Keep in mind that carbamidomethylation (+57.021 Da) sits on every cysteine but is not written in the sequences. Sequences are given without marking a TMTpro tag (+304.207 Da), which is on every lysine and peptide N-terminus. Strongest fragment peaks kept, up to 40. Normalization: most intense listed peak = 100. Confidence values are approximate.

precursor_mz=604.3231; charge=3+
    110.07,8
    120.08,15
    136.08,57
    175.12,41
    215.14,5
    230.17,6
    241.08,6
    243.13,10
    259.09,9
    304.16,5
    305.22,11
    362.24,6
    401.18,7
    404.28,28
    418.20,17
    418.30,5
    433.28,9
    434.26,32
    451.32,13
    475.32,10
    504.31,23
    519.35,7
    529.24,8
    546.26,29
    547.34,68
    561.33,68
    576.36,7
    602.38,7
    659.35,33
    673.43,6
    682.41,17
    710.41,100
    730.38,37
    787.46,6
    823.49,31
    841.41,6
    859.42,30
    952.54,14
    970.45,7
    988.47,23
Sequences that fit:
1. ELYLEEALQNER - 0.99
PTMs: only the fixed ones
Formula: C73[13C]7H128N18[15N]2O27
Precursor mass error: +2.3 ppm
Matched intensity: 74%
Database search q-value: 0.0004
Fragment annotation:
175.12: y1
304.16: y2
418.20: y3
546.26: y4
659.35: y5
730.38: y6
859.42: y7
988.47: y8
434.26: b1
547.34: b2
710.41: b3
823.49: b4
952.54: b5
401.18: y3-NH3
529.24: y4-NH3
841.41: y7-H2O
970.45: y8-H2O
519.35: a2
682.41: a3
215.14: int LE-CO
241.08: int EE-H2O
243.13: int LE
259.09: int EE
136.08: immonium Y
305.22: cleaved tag

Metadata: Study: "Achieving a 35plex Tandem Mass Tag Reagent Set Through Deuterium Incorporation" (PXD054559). Material from Homo sapiens was analysed. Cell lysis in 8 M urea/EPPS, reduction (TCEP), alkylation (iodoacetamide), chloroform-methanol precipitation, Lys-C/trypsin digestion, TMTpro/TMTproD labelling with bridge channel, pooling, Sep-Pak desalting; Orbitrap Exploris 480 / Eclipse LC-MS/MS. The sample: material: cells. The proteins underwent trypsin digestion. The fragments were produced by HCD.